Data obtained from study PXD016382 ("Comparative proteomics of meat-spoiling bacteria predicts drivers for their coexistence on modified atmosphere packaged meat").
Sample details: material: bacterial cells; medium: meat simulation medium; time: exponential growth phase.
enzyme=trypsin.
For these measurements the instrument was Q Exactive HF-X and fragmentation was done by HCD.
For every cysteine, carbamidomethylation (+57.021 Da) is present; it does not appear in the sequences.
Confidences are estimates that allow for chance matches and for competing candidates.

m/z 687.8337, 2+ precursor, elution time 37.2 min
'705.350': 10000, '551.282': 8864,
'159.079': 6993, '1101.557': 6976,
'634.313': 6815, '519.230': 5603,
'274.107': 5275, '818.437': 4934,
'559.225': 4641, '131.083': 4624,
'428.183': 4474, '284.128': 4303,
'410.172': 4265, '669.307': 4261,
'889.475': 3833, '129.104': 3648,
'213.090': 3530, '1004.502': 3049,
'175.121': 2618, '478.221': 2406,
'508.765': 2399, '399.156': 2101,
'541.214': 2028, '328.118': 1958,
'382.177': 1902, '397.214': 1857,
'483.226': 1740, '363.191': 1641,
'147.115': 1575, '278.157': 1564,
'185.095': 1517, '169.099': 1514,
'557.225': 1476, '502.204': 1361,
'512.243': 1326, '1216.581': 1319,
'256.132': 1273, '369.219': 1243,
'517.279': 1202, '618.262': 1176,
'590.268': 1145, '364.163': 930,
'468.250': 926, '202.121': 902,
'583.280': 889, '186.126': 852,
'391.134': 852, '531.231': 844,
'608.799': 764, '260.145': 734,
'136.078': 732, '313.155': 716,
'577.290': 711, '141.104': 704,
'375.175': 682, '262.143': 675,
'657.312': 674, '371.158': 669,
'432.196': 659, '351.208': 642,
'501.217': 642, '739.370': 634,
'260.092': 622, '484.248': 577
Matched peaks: 129.104 = y1-H2O, 131.083 = a2, 147.115 = y1, 159.079 = b2, 185.095 = int. DP-CO, 213.090 = int. DP, 262.143 = y2, 274.107 = b3, 284.128 = int. ADP, 328.118 = int. DPD, 363.191 = y3, 371.158 = b4, 397.214 = int. PDAL, 399.156 = int. ADPD, 468.250 = int. PDALA, 478.221 = y4, 551.282 = y11(2+), 557.225 = b6, 577.290 = y5, 608.799 = y12(2+), 634.313 = y6, 705.350 = y7, 818.437 = y8, 889.475 = y9, 1004.502 = y10, 1101.557 = y11, 1216.581 = y12
Top candidate: SADPDALAGVDTDK
Estimated confidence: 0.99
Molecular formula: C56H91N15O25 | Mass error: +15.8 ppm | Explained intensity: 61% | Bond coverage: 12 of 13 | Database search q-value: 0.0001